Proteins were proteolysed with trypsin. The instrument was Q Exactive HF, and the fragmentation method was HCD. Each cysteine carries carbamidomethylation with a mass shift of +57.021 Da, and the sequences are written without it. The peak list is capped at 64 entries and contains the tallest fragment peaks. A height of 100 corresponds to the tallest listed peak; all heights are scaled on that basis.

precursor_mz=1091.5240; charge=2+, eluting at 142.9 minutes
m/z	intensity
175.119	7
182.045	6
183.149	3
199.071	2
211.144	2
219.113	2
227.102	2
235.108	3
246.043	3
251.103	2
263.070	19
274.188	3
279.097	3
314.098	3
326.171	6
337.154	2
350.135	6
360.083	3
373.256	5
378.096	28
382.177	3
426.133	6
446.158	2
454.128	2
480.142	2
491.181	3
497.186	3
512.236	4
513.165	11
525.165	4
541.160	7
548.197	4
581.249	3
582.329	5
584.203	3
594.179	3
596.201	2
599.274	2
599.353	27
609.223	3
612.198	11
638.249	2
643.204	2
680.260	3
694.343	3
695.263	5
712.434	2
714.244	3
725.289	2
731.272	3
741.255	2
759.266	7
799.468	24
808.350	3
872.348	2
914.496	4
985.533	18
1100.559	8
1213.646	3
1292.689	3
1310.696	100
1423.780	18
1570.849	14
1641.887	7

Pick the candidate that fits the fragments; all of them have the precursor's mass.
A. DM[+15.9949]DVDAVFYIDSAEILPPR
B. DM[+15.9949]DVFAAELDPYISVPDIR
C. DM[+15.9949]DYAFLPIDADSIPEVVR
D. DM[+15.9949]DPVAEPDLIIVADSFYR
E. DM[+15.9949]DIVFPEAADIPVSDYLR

C
Count the b and y ions that match: 3 for A, 6 for B, 20 for C, 3 for D and 4 for E.

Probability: 0.99
Ion assignments:
175.119: y1
183.149: int. LP-CO
199.071: b2-CH4SO
211.144: int. LP
219.113: int. AF
227.102: int. PE
235.108: int. YA
251.103: int. DY-CO
263.070: b2
274.188: y2
279.097: int. DY
314.098: b3-CH4SO
326.171: int. PID
350.135: int. DYA
360.083: b3-H2O
373.256: y3
378.096: b3
382.177: int. YAF
426.133: int. M[+15.9949]DY
512.236: int. PIDAD
513.165: a4
541.160: b4
548.197: b5-CH4SO
582.329: y5-NH3
584.203: a5
599.353: y5
612.198: b5
695.263: b6-CH4SO
712.434: y6
731.272: a6
741.255: b6-H2O
759.266: b6
799.468: y7
808.350: b7-CH4SO
872.348: b7
914.496: y8
985.533: y9
1100.559: y10
1213.646: y11
1292.689: y12-H2O
1310.696: y12
1423.780: y13
1570.849: y14
1641.887: y15